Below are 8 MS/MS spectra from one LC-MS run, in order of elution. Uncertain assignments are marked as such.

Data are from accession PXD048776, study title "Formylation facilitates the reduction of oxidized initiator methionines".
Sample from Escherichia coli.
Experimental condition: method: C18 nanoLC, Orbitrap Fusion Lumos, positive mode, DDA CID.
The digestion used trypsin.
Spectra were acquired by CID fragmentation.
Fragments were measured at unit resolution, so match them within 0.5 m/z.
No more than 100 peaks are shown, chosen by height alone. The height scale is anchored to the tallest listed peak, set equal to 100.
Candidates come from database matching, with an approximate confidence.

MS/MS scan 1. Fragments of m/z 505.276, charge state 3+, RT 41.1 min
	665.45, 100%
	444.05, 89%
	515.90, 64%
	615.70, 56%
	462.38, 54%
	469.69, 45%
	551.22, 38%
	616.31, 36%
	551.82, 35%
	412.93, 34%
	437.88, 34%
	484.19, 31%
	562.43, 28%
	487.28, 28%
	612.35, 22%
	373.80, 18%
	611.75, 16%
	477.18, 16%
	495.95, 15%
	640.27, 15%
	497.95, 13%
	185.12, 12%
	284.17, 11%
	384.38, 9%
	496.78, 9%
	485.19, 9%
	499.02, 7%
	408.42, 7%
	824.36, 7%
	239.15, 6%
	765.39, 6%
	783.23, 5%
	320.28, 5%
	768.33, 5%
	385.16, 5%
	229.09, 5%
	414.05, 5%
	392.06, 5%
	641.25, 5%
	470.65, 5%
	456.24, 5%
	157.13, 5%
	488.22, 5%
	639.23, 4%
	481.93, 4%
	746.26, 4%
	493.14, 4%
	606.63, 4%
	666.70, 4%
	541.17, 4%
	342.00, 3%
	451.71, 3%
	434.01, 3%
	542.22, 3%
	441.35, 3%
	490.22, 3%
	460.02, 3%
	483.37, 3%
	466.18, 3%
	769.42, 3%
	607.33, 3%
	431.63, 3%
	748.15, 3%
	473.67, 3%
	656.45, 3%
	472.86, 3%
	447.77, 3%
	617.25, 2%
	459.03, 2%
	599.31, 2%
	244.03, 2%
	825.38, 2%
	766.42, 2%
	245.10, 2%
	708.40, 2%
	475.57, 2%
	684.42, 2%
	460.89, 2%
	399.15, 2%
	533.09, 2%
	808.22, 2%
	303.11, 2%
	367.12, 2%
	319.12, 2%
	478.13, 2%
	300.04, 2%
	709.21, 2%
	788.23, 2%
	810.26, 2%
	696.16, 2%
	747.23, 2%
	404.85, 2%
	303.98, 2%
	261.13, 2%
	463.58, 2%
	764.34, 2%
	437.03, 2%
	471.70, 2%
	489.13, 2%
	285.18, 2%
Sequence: ALVEAGVKP[Oxidation]C[Carbamidomethyl]GLGAR - 70%
Neutral mass: 1512.806 Da
Marked peaks: 665.45 -> y13++; 444.05 -> y13+++; 515.90 -> y10++; 615.70 -> y12++; 551.22 -> y11++; 437.88 -> y8++; 484.19 -> b5; 487.28 -> y9++; 373.80 -> y7++; 640.27 -> b7; 185.12 -> b2; 284.17 -> b3; 485.19 -> b5 M+1; 768.33 -> b8; 229.09 -> y2-NH3; 641.25 -> b7 M+1; 746.26 -> y7; 466.18 -> b5-H2O; 769.42 -> b8 M+1; 747.23 -> y7 M+1

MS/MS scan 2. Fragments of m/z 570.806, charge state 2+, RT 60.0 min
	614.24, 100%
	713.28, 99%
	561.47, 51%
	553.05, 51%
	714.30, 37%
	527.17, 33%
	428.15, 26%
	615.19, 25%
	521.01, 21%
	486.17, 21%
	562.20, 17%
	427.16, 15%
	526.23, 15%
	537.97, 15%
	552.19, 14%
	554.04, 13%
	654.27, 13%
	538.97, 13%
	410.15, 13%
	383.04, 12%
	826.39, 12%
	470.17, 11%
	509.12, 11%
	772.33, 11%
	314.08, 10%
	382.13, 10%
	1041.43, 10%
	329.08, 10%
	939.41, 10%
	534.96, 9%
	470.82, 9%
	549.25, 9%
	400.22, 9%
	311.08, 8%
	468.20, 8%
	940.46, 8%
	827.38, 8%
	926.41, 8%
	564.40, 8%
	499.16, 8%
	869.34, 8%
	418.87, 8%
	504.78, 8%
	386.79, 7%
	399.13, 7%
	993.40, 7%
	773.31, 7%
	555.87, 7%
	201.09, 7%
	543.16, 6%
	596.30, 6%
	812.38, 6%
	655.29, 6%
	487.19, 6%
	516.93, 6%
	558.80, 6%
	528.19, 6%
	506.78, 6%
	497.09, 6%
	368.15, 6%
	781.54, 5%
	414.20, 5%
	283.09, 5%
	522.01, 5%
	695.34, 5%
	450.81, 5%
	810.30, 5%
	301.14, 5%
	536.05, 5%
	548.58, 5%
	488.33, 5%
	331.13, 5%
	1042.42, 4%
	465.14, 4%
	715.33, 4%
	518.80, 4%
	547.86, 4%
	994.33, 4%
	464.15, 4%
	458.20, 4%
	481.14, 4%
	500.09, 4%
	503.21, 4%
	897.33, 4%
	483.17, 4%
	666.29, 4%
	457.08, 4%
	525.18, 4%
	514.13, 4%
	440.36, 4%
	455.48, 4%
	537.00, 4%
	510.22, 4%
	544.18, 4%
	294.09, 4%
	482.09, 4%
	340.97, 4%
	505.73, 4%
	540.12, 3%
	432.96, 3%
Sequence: VN[Deamidated]GGVVPWSPK - 99%
Neutral mass: 1139.597 Da
Residues the ladder does not order: P7-W8, P10-K11
Marked peaks: 614.24 -> y5; 713.28 -> y6; 561.47 -> precursor-H2O++; 714.30 -> y6 M+1; 527.17 -> b6; 428.15 -> b5; 615.19 -> y5 M+1; 410.15 -> b5-H2O; 509.12 -> b6-H2O; 314.08 -> y3-NH3; 1041.43 -> y10; 329.08 -> b4; 311.08 -> b4-H2O; 926.41 -> y9; 812.38 -> y7; 528.19 -> b6 M+1; 695.34 -> y6-H2O; 810.30 -> b8; 301.14 -> a4; 331.13 -> y3; 1042.42 -> y10 M+1; 897.33 -> b9

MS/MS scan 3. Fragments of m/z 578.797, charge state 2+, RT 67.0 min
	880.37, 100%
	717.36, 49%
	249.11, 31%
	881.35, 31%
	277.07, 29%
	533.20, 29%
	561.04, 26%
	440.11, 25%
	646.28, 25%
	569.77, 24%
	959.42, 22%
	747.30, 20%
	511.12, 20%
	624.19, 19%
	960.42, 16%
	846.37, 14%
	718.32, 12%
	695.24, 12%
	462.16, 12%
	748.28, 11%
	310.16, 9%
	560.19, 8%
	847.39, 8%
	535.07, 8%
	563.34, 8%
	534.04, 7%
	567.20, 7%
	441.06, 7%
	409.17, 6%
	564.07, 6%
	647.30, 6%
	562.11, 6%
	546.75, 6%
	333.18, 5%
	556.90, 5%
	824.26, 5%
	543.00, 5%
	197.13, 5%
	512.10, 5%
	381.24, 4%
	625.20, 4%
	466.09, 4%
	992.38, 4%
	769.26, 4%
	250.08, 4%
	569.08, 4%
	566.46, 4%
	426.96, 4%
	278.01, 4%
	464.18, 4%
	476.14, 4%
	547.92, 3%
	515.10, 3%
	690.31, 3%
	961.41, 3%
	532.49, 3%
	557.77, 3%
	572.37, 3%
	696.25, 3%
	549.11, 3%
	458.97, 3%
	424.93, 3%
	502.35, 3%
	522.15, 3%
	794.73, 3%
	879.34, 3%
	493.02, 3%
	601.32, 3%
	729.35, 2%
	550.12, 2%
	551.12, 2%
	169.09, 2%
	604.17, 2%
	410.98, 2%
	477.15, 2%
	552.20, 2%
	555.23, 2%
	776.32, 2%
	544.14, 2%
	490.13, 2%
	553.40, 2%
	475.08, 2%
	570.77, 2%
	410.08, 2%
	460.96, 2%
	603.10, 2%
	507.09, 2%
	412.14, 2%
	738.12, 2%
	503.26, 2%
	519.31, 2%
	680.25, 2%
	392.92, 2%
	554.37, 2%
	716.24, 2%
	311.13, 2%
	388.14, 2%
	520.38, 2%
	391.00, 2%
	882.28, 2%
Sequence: [Delta:H(2)C(2)]-SYYALAESVK - 85%
Neutral mass: 1155.579 Da
Residues the ladder does not order: S1-Y2, S8-K10
Marked peaks: 880.37 -> y8; 717.36 -> y7; 249.11 -> a2; 881.35 -> y8 M+1; 277.07 -> b2; 533.20 -> y5; 440.11 -> b3; 646.28 -> y6; 569.77 -> precursor-H2O++; 511.12 -> b4; 624.19 -> b5; 718.32 -> y7 M+1; 695.24 -> b6; 462.16 -> y4; 534.04 -> y5 M+1; 441.06 -> b3 M+1; 647.30 -> y6 M+1; 333.18 -> y3; 824.26 -> b7; 512.10 -> b4 M+1; 625.20 -> b5 M+1; 992.38 -> b9-H2O; 696.25 -> b6 M+1

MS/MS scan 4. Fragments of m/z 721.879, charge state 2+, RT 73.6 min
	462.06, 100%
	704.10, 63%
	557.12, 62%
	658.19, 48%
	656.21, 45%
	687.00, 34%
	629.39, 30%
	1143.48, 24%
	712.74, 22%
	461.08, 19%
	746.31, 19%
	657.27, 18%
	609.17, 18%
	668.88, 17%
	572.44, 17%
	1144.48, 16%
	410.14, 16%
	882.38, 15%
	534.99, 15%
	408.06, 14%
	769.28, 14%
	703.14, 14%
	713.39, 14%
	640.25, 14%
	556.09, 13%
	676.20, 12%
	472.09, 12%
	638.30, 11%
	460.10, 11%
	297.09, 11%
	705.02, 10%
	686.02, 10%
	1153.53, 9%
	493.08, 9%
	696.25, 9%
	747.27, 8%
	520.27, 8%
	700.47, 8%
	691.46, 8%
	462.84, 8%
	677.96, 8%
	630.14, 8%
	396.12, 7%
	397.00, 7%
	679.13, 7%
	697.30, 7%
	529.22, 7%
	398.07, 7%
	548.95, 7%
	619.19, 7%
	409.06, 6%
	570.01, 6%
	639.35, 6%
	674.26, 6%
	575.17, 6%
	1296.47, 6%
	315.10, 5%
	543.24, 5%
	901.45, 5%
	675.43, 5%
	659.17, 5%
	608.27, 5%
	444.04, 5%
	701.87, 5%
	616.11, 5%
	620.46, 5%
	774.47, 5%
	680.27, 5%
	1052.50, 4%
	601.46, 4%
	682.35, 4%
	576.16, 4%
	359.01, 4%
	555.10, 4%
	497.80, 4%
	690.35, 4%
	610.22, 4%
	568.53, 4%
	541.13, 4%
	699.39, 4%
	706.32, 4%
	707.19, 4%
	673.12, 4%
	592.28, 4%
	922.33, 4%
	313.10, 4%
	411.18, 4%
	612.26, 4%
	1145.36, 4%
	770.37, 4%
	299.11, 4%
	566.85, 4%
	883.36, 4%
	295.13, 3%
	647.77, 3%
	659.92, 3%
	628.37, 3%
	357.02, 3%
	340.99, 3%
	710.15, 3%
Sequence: ALNPNWPEPYIK at M+1 - 50%
Neutral mass: 1441.743 Da (M+1 peak)
Marked peaks: 629.39 -> y10++; 1143.48 -> y9; 746.31 -> y6; 572.44 -> y9++; 1144.48 -> y9 M+1; 686.02 -> y11++; 493.08 -> b5-NH3; 696.25 -> b6; 747.27 -> y6 M+1; 520.27 -> y4; 396.12 -> b4; 922.33 -> b8; 299.11 -> b3

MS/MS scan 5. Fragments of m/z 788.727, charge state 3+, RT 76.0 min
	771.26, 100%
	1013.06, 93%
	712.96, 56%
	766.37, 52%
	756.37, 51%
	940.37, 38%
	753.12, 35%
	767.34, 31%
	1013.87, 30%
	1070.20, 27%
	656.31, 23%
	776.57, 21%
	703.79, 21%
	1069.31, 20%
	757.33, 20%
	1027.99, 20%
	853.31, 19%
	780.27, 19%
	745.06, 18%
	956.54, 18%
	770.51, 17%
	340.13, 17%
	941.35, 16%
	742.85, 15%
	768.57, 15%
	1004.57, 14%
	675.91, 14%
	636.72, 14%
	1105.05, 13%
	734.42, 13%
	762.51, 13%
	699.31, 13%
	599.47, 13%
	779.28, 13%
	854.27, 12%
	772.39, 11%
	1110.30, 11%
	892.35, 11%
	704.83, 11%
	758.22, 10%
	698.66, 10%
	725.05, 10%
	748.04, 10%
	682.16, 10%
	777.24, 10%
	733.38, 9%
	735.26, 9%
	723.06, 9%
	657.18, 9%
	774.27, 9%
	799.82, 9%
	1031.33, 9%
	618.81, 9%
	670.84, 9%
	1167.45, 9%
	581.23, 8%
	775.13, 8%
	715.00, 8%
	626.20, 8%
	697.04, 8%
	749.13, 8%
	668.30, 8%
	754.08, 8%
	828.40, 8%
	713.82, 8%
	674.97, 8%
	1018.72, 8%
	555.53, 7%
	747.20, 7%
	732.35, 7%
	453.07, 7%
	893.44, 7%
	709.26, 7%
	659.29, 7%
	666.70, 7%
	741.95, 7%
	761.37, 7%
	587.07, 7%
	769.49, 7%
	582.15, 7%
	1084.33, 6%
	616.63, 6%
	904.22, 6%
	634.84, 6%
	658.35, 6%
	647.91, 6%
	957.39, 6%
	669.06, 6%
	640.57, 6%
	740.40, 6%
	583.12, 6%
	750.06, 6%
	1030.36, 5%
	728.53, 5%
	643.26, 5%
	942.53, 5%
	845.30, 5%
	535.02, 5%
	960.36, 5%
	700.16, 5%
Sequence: DGFQSNHAGGILGGISSGQQIIAH - 99%
Neutral mass: 2363.159 Da
Residues the ladder does not order: D1-S5, N6-I11, I22-A23
Marked peaks: 1013.06 -> b21++; 712.96 -> b15++; 766.37 -> y7; 756.37 -> b16++; 940.37 -> y9; 767.34 -> y7 M+1; 656.31 -> b14++; 853.31 -> y8; 956.54 -> b20++; 340.13 -> y3; 941.35 -> y9 M+1; 1105.05 -> b23++; 599.47 -> b12++; 854.27 -> y8 M+1; 892.35 -> b19++; 799.82 -> b17++; 1167.45 -> y12; 581.23 -> y5; 828.40 -> b18++; 453.07 -> y4; 709.26 -> y6; 1084.33 -> b11; 535.02 -> b5

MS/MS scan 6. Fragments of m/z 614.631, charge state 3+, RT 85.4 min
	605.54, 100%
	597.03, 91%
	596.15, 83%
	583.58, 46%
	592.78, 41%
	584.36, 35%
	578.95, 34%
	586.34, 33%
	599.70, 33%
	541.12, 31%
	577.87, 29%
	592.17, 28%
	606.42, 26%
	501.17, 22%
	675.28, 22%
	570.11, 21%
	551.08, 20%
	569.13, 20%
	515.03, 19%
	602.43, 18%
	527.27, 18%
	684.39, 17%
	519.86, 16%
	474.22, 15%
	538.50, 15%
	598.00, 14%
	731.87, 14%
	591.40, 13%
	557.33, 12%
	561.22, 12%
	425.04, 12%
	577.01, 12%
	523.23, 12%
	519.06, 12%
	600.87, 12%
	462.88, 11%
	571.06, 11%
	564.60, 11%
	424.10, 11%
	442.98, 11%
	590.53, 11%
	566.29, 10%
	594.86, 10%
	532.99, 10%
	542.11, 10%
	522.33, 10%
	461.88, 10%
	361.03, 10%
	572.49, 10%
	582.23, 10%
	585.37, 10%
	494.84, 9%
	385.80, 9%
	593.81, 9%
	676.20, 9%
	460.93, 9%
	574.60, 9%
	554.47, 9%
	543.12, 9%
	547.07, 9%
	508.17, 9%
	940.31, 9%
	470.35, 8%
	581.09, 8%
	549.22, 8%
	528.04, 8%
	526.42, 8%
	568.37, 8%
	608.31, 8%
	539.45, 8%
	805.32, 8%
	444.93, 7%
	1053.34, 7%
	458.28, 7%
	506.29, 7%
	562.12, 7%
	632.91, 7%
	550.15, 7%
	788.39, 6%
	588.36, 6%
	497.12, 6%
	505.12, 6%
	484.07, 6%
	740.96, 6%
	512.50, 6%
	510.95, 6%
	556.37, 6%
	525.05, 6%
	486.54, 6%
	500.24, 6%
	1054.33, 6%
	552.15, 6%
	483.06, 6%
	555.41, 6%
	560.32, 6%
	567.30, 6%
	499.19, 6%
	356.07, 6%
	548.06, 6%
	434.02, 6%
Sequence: no reliable match
Neutral mass: 1840.871 Da

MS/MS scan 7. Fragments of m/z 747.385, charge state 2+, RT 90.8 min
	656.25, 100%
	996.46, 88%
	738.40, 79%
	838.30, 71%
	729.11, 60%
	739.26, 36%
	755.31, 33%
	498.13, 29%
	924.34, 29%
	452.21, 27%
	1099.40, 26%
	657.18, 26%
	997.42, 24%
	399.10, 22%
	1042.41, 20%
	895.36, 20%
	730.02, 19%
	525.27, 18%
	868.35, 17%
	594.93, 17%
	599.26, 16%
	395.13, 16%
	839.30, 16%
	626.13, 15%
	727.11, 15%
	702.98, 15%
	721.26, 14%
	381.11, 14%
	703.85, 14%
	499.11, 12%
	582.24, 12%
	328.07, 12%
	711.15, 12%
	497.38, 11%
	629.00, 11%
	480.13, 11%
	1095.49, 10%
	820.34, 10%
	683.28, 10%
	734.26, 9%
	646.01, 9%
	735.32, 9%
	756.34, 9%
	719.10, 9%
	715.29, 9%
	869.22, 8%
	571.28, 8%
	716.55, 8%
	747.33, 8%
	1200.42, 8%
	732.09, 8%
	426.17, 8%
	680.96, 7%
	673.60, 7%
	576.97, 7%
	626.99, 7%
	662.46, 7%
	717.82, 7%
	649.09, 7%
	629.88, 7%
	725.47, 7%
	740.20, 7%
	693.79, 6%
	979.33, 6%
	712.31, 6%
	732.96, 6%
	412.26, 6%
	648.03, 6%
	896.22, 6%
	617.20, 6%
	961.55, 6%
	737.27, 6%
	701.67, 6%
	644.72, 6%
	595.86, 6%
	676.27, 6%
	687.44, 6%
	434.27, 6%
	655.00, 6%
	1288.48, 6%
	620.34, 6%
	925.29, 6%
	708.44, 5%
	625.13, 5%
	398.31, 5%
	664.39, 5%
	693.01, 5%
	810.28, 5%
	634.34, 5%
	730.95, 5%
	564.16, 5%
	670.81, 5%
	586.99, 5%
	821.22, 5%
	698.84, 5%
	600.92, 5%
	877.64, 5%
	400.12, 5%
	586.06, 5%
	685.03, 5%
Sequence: [Delta:H(2)C(2)]-EGDAVQLVGFGTFK - 85%
Neutral mass: 1492.755 Da
Residues the ladder does not order: E1-D3, F13-K14
Marked peaks: 656.25 -> y6; 996.46 -> y9; 738.40 -> precursor-H2O++; 838.30 -> b8; 755.31 -> y7; 498.13 -> b5; 452.21 -> y4; 1099.40 -> b11; 657.18 -> y6 M+1; 997.42 -> y9 M+1; 399.10 -> b4; 1042.41 -> b10; 895.36 -> b9; 868.35 -> y8; 599.26 -> y5; 395.13 -> y3; 839.30 -> b8 M+1; 626.13 -> b6; 721.26 -> b7-H2O; 381.11 -> b4-H2O; 499.11 -> b5 M+1; 582.24 -> y5-NH3; 328.07 -> b3; 480.13 -> b5-H2O; 1095.49 -> y10; 820.34 -> b8-H2O; 756.34 -> y7 M+1; 869.22 -> y8 M+1; 1200.42 -> b12; 626.99 -> b6 M+1; 896.22 -> b9 M+1; 737.27 -> y7-H2O; 400.12 -> b4 M+1

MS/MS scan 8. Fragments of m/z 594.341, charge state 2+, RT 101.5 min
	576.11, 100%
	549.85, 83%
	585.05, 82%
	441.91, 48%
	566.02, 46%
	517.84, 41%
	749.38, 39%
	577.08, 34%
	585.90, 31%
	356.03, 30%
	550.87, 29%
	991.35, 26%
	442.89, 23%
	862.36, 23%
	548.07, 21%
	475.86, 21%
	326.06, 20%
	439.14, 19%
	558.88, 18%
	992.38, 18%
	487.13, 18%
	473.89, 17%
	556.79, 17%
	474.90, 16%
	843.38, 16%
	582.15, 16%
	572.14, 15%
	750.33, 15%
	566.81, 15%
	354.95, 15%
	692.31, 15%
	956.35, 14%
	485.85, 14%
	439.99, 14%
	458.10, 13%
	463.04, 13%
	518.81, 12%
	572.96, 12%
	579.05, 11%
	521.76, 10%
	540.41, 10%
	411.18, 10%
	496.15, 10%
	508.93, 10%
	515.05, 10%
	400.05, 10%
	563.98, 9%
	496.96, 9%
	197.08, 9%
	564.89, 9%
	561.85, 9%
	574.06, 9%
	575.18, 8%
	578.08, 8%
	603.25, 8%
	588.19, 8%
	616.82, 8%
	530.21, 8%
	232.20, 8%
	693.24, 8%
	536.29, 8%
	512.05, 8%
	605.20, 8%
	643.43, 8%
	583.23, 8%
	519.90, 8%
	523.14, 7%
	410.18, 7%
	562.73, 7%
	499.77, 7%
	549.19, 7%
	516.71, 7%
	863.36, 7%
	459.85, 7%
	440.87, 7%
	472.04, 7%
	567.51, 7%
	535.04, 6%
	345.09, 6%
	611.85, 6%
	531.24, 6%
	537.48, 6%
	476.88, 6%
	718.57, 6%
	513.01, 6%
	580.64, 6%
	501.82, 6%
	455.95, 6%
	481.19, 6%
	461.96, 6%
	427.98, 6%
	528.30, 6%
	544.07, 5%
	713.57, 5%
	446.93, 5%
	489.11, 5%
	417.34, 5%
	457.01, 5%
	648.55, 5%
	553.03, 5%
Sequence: [Delta:H(2)C(2)]-AVEIGSFLLGR - 80%
Neutral mass: 1186.667 Da
Marked peaks: 585.05 -> precursor-H2O++; 749.38 -> y7; 991.35 -> y9; 862.36 -> y8; 326.06 -> b3; 439.14 -> b4; 992.38 -> y9 M+1; 843.38 -> b8; 750.33 -> y7 M+1; 692.31 -> y6; 458.10 -> y4; 411.18 -> a4; 496.15 -> b5; 197.08 -> b2; 693.24 -> y6 M+1; 605.20 -> y5; 583.23 -> b6; 863.36 -> y8 M+1; 345.09 -> y3